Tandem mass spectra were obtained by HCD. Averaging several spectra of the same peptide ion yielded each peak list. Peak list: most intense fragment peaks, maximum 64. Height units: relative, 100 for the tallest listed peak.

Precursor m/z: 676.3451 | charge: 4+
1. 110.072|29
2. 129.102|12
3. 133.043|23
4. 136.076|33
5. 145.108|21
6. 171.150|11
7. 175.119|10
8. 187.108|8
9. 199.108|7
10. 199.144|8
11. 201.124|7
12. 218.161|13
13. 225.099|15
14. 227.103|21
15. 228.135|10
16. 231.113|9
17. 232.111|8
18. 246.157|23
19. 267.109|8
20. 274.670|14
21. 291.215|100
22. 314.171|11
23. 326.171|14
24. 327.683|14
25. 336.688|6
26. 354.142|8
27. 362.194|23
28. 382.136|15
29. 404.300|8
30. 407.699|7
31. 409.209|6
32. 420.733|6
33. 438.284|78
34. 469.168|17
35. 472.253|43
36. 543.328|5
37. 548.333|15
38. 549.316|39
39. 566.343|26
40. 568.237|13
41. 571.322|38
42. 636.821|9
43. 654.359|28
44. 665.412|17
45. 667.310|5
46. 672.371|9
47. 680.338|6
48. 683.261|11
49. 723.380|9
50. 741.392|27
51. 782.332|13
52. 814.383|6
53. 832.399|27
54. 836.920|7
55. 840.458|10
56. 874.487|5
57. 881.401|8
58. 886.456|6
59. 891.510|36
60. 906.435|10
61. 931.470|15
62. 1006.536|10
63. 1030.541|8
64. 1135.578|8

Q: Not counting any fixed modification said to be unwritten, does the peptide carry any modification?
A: Yes, the peptide bears an iTRAQ 4-plex tag on the N-terminus, carbamidomethylation on C6 and an iTRAQ 4-plex tag on K21.

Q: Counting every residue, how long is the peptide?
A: 21 residues long.

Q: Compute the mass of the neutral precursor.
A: 2701.351 Da, from (m/z − 1.00728) × 4.

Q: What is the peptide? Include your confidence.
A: [+144.1021]-TPEVTC[+57.0215]VVVDVSHEDPEVQFK[+144.1021]
Assignment confidence: 0.99

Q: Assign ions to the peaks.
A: 110.072 imm. H | 133.043 imm. C(cam) | 145.108 intact tag | 171.150 int(VV-28) | 187.108 int(VS) | 199.108 int(PE-28) | 199.144 int(VV) | 201.124 int(VT) | 218.161 a1 | 225.099 int(SH) | 227.103 int(PE) | 228.135 int(VQ) | 246.157 b1 | 267.109 int(HE) | 291.215 y1 | 314.171 int(VVD) | 326.171 int(PEV) | 354.142 int(SHE) | 382.136 int(HED) | 438.284 y2 | 469.168 int(SHED) | 472.253 b3 | 543.328 a4 | 548.333 y3-18 | 549.316 y3-17 | 566.343 y3 | 571.322 b4 | 636.821 y9^2+ | 654.359 b5-18 | 665.412 y4 | 672.371 b5 | 680.338 y10^2+ | 814.383 b6-18 | 832.399 b6 | 836.920 y13^2+ | 874.487 y6-17 | 886.456 y14^2+ | 891.510 y6 | 906.435 b15^2+ | 931.470 b7 | 1006.536 y7 | 1030.541 b8 | 1135.578 y8